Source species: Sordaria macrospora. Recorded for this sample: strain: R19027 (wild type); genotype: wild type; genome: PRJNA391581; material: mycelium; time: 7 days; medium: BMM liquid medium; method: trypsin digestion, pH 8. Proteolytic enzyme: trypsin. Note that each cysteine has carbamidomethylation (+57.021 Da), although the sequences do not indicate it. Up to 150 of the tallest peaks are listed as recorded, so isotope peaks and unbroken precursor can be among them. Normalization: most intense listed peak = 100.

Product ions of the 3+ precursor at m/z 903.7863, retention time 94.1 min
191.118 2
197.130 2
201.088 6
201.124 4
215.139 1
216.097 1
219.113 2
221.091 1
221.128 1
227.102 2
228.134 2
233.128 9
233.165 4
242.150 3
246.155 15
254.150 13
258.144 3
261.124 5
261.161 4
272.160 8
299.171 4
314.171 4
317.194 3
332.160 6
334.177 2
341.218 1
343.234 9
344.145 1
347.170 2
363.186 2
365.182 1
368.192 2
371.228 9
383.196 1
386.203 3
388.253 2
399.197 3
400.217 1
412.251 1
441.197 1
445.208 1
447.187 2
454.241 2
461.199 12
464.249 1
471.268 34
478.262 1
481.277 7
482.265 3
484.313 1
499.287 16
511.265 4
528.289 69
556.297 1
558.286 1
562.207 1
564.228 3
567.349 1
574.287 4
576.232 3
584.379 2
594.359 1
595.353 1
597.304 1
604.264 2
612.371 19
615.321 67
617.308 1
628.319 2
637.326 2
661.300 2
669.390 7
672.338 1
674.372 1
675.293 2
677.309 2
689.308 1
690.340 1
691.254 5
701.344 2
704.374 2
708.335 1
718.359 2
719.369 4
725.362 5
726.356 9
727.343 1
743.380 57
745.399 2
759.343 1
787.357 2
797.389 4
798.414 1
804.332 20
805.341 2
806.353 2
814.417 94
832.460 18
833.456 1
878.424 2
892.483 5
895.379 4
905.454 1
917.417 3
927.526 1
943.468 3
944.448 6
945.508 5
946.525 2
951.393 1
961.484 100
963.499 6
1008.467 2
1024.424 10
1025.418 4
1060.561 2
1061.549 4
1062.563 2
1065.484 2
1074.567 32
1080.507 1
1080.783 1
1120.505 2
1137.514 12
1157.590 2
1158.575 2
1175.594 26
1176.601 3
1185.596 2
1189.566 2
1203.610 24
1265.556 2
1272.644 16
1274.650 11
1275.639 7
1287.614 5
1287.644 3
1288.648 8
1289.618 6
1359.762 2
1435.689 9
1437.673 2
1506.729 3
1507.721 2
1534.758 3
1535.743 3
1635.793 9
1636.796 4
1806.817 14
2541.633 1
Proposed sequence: LSAVQIGYLDDPYAELFAQSGPGAAR
Certainty: 99%
Mods: none
Elemental formula: C122H185N31O39
Intensity explained: 79%
Cleavages seen: 21 of 25
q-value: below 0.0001
Protein: Leucine carboxyl methyltransferase 1 (SMACR_01830, A0A8S9A774)
Position in protein: 67-92
Measured neutral mass: 2708.337 Da
Fragment assignments: internal FA-CO = 191.118 | internal AE = 201.088 | b2 = 201.124 | internal QS = 216.097 | internal FA = 219.113 | internal GY = 221.091 | internal VQ = 228.134 | internal PY-CO = 233.128 | internal LF-CO = 233.165 | internal QI = 242.150 | y2 = 246.155 | b3-H2O = 254.150 | internal SAV = 258.144 | internal PY = 261.124 | internal LF = 261.161 | b3 = 272.160 | internal AVQ = 299.171 | internal AEL = 314.171 | y3 = 317.194 | internal PYA = 332.160 | internal IGY = 334.177 | internal VQI = 341.218 | a4 = 343.234 | internal LDD = 344.145 | internal FAQ = 347.170 | y8-H2O++ = 363.186 | b4 = 371.228 | internal SAVQ = 386.203 | y9-NH3++ = 399.197 | internal LDDP = 441.197 | internal DPYA = 447.187 | y5-NH3 = 454.241 | internal PYAE = 461.199 | y5 = 471.268 | b5-H2O = 481.277 | b5-NH3 = 482.265 | b5 = 499.287 | y6-NH3 = 511.265 | y6 = 528.289 | internal PYAEL = 574.287 | a6 = 584.379 | b6-H2O = 594.359 | y7-H2O = 597.304 | b6 = 612.371 | y7 = 615.321 | b7 = 669.390 | y14++ = 719.369 | y8-H2O = 725.362 | y8-NH3 = 726.356 | y8 = 743.380 | y9-NH3 = 797.389 | y9 = 814.417 | b8 = 832.460 | b8 iso1 = 833.456 | b9-H2O = 927.526 | y10-H2O = 943.468 | y10-NH3 = 944.448 | y10 = 961.484 | b10 = 1060.561 | y11 = 1074.567 | b11-H2O = 1157.590 | b11-NH3 = 1158.575 | b11 = 1175.594 | b11 iso1 = 1176.601 | y12-H2O = 1185.596 | y12 = 1203.610 | b12 = 1272.644 | y13 = 1274.650 | y25-H2O++ = 1289.618 | y15 = 1534.758 | b15 = 1635.793 | b15 iso1 = 1636.796